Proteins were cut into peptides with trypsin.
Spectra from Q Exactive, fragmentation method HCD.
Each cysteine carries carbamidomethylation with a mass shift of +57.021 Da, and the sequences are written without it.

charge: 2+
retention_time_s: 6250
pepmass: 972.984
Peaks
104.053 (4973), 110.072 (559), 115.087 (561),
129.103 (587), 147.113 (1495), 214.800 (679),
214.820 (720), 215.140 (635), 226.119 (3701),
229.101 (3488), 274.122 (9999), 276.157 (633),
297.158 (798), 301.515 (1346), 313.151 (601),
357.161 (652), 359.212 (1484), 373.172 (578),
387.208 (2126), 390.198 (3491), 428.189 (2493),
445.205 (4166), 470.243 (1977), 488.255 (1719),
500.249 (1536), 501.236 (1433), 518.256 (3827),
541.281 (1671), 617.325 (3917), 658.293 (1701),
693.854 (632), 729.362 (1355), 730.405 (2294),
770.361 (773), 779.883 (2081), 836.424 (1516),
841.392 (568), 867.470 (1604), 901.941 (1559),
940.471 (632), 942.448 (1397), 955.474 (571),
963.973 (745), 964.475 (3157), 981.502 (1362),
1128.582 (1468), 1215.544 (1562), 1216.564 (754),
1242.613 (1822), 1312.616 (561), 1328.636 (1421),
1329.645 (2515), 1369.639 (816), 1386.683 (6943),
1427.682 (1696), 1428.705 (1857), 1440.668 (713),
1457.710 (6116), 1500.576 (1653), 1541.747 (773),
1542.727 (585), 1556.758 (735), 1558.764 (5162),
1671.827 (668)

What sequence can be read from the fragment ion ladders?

With a charge of 2+, the precursor at m/z 972.984 amounts to 1943.953 Da as a neutral molecule.

y ions: C-terminus first, starting mass water plus a proton (19.018):
y1 147.113: +128.095 = K
y2 276.157: +129.044 = E
y3 390.198: +114.041 = N
y4 518.256: +128.058 = Q
y5 617.325: +99.069 = V
y6 730.405: +113.080 = L/I
y7 867.470: +137.065 = H
y8 981.502: +114.032 = N
y9 1128.582: +147.080 = F
y10 1242.613: +114.031 = N
y11 1329.645: +87.032 = S
y12 1386.683: +57.038 = G
y13 1457.710: +71.027 = A
y14 1558.764: +101.054 = T
The whole peptide (MH+) lies 386.20 above the last y ion, matching a stretch of undetermined residues

b series (read from the N-terminus; start 1.007, a proton):
b? 274.122: +273.115 = possibly C(+57.02) + L/I, or S + W
b? 387.208: +113.086 = L/I
b? 488.255: +101.047 = T
b? 964.475: +476.220 = a stretch of undetermined residues

That gives (273.115 Da)LTAGSNFNHLVQNEK; these steps do not settle the rest. Any L could be I.

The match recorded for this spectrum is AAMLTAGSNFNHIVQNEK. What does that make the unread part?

273.115 Da is AAM, whose residues add up to 273.115.
Whole peptide: calculated 1943.952 Da, measured 1943.953.

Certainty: confident
Ion assignments:
104.053,imm(M)
110.072,imm(H)
115.087,a2
129.103,y1-H2O
147.113,y1
215.140,internal LT
274.122,b3
276.157,y2
359.212,a4
373.172,y3-NH3
387.208,b4
390.198,y3
470.243,b5-H2O
488.255,b5
500.249,y4-H2O
501.236,y4-NH3
518.256,y4
541.281,b6-H2O
617.325,y5
693.854,y12²⁺
729.362,y13²⁺
730.405,y6
779.883,y14²⁺
836.424,y15²⁺
867.470,y7
901.941,y16²⁺
963.973,prec-H2O²⁺
964.475,b10
981.502,y8
1128.582,y9
1215.544,b12
1242.613,y10
1312.616,y11-NH3
1328.636,b13
1329.645,y11
1369.639,y12-NH3
1386.683,y12
1427.682,b14
1440.668,y13-NH3
1457.710,y13
1541.747,y14-NH3
1558.764,y14
1671.827,y15